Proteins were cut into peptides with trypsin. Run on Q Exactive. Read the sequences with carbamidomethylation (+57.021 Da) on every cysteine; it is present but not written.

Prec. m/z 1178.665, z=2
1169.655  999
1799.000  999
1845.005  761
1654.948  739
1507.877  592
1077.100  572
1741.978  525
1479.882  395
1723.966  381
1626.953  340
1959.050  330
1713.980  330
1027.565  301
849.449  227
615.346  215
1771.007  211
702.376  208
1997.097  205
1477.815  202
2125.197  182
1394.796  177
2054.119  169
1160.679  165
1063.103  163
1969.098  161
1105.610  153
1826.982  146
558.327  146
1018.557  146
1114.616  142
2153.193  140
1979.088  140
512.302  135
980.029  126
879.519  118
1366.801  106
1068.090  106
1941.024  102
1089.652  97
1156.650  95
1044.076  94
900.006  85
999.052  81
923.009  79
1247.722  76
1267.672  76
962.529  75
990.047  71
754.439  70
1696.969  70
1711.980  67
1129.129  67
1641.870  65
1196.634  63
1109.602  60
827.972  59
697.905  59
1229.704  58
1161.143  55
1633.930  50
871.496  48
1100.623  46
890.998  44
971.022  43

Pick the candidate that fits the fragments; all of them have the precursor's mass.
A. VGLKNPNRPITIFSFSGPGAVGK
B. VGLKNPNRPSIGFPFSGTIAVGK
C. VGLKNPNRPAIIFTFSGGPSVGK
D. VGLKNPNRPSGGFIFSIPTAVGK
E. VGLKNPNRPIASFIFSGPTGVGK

Which one? E, VGLKNPNRPIASFIFSGPTGVGK. Totals of matched b and y ions: 17 for A, 15 for B, 17 for C, 15 for D and 36 for E.

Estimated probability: 99%
What each peak is:
1169.655,parent-H2O 2+
1799.000,b17
1845.005,y18
1654.948,b15
1507.877,b14
1077.100,b21 2+
1741.978,b16
1479.882,a14
1723.966,b16-H2O
1626.953,a15
1959.050,y19
1713.980,a16
1027.565,b20 2+
849.449,y9
615.346,y7
1771.007,a17
702.376,y8
1997.097,b19
1477.815,y15
2125.197,a21
1394.796,b13
2054.119,b20
1969.098,a19
1105.610,b22 2+
1826.982,y18-H2O
558.327,y6
1018.557,b20-H2O 2+
2153.193,b21
1979.088,b19-H2O
980.029,y19 2+
879.519,b8
1366.801,a13
1068.090,b21-H2O 2+
1941.024,y19-H2O
1089.652,b10
1044.076,y20 2+
900.006,b17 2+
999.052,b19 2+
923.009,y18 2+
1247.722,b12
1267.672,y13
962.529,y10
990.047,b19-H2O 2+
754.439,b14 2+
1129.129,y22 2+
1196.634,y12
1109.602,y11
827.972,b15 2+
697.905,b13 2+
1229.704,b12-H2O
871.496,b16 2+
1100.623,y21 2+
890.998,b17-H2O 2+
971.022,y19-H2O 2+